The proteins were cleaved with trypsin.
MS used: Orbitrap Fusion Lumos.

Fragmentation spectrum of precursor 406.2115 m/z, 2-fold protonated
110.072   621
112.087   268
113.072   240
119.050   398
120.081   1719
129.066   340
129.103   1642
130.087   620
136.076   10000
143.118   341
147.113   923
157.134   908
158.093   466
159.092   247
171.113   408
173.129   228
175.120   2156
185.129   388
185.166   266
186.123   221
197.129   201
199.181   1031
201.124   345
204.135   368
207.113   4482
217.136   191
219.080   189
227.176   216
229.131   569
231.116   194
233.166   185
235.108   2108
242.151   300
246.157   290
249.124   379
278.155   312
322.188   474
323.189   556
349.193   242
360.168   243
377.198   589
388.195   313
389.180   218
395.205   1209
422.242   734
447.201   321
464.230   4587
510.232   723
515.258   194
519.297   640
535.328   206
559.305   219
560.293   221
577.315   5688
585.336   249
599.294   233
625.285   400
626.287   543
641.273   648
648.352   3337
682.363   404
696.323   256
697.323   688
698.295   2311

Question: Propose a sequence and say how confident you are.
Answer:
  YAISMAR (confidence 0.99)

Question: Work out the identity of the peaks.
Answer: 112.087 [immonium R-NH3]; 136.076 [immonium Y]; 157.134 [internal AI-CO]; 158.093 [y_1-NH3]; 173.129 [internal IS-CO]; 175.120 [y_1]; 185.129 [internal AI]; 201.124 [internal IS]; 207.113 [a_2]; 219.080 [internal SM]; 229.131 [y_2-NH3]; 235.108 [b_2]; 246.157 [y_2]; 360.168 [y_3-NH3]; 377.198 [y_3]; 447.201 [y_4-NH3]; 464.230 [y_4]; 559.305 [y_5-H2O]; 560.293 [y_5-NH3]; 577.315 [y_5]; 648.352 [y_6]
Apparently also in the isolation window: LGMDGYR (2+), giving 171.113 [b_2]; 395.205 [y_3]; 510.232 [y_4]; 641.273 [y_5]; 698.295 [y_6]